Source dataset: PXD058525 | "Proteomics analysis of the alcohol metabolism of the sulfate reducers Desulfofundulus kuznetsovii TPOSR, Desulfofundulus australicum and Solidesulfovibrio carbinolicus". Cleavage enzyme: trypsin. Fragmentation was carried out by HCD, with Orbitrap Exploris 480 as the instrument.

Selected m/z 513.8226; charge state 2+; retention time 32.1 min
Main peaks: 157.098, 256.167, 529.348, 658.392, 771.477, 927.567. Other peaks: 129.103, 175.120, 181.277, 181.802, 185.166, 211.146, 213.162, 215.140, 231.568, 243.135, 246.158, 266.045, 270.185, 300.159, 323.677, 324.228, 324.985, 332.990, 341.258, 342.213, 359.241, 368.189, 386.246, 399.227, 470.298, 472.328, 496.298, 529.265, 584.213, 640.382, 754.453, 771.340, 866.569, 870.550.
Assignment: VGVLEGILAR (prob. 99%)
Formula: C46H83N13O13; Calculated mass: 1025.6233 Da; Backbone bonds with an ion: 9 of 9; Protein match: Phenylphosphate carboxylase subunit delta (C3Y92_11955, A0A4P6HMF2); Precursor neutral mass: 1025.631 Da; Residues the ladder does not order: none
What each peak is: y1 (175.120), y2 (246.158), y3 (359.241), y4 (472.328), y5 (529.348), y6 (658.392), y7 (771.477), y7(2+) (386.246), y8 (870.550), y9 (927.567), b2 (157.098), b3 (256.167), y3-17 (342.213), y6-18 (640.382), y7-17 (754.453), a2 (129.103), internal-VL-28 (185.166), internal-VL (213.162), internal-LE-28 (215.140), internal-LE (243.135), internal-GVL (270.185), internal-LEG (300.159), internal-GVLE (399.227)